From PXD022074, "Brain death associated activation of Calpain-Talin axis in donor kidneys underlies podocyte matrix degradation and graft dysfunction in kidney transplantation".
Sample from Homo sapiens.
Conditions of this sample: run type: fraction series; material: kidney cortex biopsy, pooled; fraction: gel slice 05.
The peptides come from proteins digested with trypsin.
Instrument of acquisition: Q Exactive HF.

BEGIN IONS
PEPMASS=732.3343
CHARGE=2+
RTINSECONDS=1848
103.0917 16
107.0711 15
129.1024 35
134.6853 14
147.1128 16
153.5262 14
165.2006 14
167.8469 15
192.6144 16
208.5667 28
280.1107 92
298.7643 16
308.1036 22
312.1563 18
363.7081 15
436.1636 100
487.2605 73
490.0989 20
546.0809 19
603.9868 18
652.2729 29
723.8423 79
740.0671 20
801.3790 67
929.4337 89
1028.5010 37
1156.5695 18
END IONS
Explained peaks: 487.2605 (y4), 801.3790 (y7 +GQE), 929.4337 (y8 +Q), 1028.5010 (y9 +V), 1156.5695 (y10 +Q), 308.1036 (b2 +C(+57.02)F), 436.1636 (b3 +Q), 280.1107 (a2)
Assignment: C(+57.02)FQVQGQEPQSR (prob. 90%)
Modified residues: carbamidomethylation on C1
Formula: C60H94N20O21S
Monoisotopic mass: 1462.6623 Da
Precursor error: -5.6 ppm
Explained intensity: 54%
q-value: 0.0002
Measured neutral mass: 1462.654 Da
Order taken from the database: C1-F2, G6-E8, P9-R12